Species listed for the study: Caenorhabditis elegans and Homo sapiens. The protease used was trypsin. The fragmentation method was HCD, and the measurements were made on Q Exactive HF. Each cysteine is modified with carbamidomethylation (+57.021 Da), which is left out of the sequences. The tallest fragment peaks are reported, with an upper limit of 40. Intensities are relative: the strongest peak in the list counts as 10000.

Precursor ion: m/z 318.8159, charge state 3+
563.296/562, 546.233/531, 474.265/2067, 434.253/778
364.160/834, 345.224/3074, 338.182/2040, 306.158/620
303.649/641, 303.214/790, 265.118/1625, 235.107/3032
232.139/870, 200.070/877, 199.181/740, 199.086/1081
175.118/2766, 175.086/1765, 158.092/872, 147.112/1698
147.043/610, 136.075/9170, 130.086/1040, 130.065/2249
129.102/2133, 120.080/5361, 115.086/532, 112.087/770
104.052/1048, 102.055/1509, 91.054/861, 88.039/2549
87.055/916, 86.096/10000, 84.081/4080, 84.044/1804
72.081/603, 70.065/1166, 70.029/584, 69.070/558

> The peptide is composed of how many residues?
It has 7 residues.

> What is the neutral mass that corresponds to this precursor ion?
Subtract 1.00728 from the m/z and multiply the result by 3: 953.426 Da.

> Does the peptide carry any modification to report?
No, none to report.

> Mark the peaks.
y1 +K = 147.112, y2 +R = 303.214, y3 +M = 434.253, y4 +E = 563.296, y1-H2O = 129.102, y1-NH3 = 130.086, a1 = 88.039, a2 = 235.107, internal EEMR = 546.233, immonium E-H2O = 84.044, immonium K-NH3 = 84.081, immonium E = 102.055, immonium M = 104.052, immonium R-NH3 = 112.087, immonium F = 120.080

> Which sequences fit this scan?
DFEEMRK
Assignment confidence: very high, 98%